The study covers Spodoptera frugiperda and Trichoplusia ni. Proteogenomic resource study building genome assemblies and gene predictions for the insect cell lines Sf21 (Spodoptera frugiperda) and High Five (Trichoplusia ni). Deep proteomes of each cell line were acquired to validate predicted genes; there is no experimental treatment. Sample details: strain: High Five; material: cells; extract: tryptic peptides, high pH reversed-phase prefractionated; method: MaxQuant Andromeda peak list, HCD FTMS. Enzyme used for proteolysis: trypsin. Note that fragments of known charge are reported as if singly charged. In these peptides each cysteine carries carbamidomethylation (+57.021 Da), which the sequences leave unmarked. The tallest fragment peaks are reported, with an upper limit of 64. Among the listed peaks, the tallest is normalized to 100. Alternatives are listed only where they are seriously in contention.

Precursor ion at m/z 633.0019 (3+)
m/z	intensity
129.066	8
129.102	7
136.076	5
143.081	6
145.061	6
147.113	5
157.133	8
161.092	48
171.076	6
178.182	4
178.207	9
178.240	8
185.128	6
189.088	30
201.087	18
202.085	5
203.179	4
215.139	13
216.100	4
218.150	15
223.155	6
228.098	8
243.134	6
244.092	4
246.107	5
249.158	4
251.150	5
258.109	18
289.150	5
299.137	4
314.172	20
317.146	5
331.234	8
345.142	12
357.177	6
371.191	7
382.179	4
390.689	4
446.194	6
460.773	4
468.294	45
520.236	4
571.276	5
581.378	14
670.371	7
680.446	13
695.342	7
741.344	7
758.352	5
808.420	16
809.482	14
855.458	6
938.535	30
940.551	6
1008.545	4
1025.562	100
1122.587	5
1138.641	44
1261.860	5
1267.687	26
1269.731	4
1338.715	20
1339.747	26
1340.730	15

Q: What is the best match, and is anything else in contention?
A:
1) TSGAEIAELSEEVIHIAK [confident]

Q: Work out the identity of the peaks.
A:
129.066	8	int GA
129.102	7	y1-H2O
136.076	5	unassigned
143.081	6	unassigned
145.061	6	int SG
147.113	5	y1
157.133	8	int IA-CO
161.092	48	a2
171.076	6	b2-H2O
178.182	4	unassigned
178.207	9	unassigned
178.240	8	unassigned
185.128	6	int IA
189.088	30	b2
201.087	18	int AE
202.085	5	unassigned
203.179	4	unassigned
215.139	13	int EI-CO
216.100	4	int SGA
218.150	15	y2
223.155	6	int IH-CO
228.098	8	b3-H2O
243.134	6	int EI
244.092	4	unassigned
246.107	5	b3
249.158	4	unassigned
251.150	5	int IH
258.109	18	int GAE
289.150	5	a4
299.137	4	b4-H2O
314.172	20	int AEI
317.146	5	b4
331.234	8	y3
345.142	12	int SGAE
357.177	6	unassigned
371.191	7	int GAEI
382.179	4	unassigned
390.689	4	unassigned
446.194	6	b5
460.773	4	unassigned
468.294	45	y4
520.236	4	unassigned
571.276	5	unassigned
581.378	14	y5
670.371	7	unassigned
680.446	13	y6
695.342	7	unassigned
741.344	7	b8-H2O
758.352	5	unassigned
808.420	16	unassigned
809.482	14	y7
855.458	6	unassigned
938.535	30	y8
940.551	6	unassigned
1008.545	4	y9-NH3
1025.562	100	y9
1122.587	5	unassigned
1138.641	44	y10
1261.860	5	unassigned
1267.687	26	y11
1269.731	4	unassigned
1338.715	20	y12
1339.747	26	unassigned
1340.730	15	unassigned

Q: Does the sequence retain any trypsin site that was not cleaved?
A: The peptide contains none.

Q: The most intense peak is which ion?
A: m/z 1025.562 is labelled y9, which refers to the last 9 residues (SEEVIHIAK), charge 1+.

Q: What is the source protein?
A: Uncharacterized protein LOC113493896 (LOC113493896, A0A7E5VHJ9, Trichoplusia ni), residues 53 to 70; the same sequence is also encoded elsewhere (other genes: 1).